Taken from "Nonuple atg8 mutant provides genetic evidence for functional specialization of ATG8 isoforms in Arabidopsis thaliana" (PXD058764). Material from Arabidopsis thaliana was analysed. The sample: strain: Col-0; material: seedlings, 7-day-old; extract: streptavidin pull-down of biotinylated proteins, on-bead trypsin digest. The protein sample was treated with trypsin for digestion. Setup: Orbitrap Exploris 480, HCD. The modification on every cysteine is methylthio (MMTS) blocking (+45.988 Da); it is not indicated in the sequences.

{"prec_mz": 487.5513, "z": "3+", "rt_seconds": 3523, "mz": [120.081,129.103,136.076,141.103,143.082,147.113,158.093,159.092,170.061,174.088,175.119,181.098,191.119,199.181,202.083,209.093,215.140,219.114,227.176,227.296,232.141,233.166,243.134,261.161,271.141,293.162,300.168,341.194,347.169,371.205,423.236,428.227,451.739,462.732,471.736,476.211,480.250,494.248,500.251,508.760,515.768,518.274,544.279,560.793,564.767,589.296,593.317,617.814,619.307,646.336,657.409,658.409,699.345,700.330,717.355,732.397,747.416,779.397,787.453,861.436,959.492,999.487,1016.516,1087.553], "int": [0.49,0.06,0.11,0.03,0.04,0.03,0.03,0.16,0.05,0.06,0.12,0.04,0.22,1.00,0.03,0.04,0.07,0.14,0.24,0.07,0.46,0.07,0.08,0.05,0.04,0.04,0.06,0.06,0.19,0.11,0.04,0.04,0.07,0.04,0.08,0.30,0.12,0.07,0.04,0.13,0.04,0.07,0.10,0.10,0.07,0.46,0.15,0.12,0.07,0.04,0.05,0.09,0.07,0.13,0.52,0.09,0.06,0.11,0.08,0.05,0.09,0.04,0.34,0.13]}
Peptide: NSMADYWVH[+15.9949]HGK
Match confidence: about even
Other contenders: nothing close
Identified fragments: {"147.113": "y1", "341.194": "y3", "494.248": "y4", "593.317": "y5", "779.397": "y6", "471.736": "y7 2+", "564.767": "y9 2+", "202.083": "b2", "129.103": "y1-H2O", "174.088": "a2", "136.076": "immonium Y", "159.092": "immonium W"}